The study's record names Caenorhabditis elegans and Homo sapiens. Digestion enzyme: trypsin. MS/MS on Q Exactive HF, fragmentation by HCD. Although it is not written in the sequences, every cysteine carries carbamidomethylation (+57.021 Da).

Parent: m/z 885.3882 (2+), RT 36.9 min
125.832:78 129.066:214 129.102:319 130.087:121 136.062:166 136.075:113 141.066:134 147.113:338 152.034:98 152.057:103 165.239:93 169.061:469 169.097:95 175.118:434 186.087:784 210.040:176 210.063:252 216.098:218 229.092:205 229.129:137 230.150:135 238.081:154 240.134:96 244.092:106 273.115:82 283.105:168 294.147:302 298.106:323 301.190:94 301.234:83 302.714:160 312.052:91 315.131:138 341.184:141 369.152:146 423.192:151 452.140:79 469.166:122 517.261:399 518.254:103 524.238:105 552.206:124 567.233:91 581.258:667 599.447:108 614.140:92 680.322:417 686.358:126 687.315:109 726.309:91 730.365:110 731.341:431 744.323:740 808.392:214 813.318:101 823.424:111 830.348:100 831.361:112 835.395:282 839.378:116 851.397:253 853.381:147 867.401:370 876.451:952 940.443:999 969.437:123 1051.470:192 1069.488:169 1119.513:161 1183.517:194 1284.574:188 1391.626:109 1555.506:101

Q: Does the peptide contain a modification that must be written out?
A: Yes, the peptide bears oxidation on M15.

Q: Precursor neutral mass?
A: 1768.762 Da. Working: subtract the proton mass 1.00728 from the m/z, then multiply by 2.

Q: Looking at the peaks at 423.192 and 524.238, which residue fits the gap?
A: It works out to 101.046, which fits threonine (T) (residue mass 101.048).

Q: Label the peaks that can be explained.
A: 147.113 y1 +K, 294.147 y2 +M[Oxidation], 423.192 y3 +E, 524.238 y4 +T, 581.258 y5 +G, 744.323 y6 +Y, 940.443 y8 +PV, 1069.488 y9 +E, 1183.517 y10 +N, 1284.574 y11 +T, 186.087 b2 +GQ, 315.131 b3 +E, 129.102 y1-H2O, 130.087 y1-NH3, 230.150 y2-CH4SO, 517.261 y5-CH4SO, 680.322 y6-CH4SO, 726.309 y6-H2O, 876.451 y8-CH4SO, 1051.470 y9-H2O, 169.061 b2-NH3, 298.106 b3-NH3, 469.166 b5-NH3, 853.381 precursor-CH4SO^2, 136.075 immonium Y

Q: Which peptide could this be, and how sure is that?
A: GQEGNTNEPVYGTEM[Oxidation]K
Match probability: 0.99

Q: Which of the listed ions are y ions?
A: y1, y2, y3, y4, y5, y6, y8, y9, y10 and y11.

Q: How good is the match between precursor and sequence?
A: We calculate m/z 885.3860, so the error is +2.5 ppm.

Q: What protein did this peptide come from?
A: Insulin-degrading enzyme (CELE_F44E7.4, O16249, Caenorhabditis elegans), residues 509 to 524.

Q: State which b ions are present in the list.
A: b2 and b3.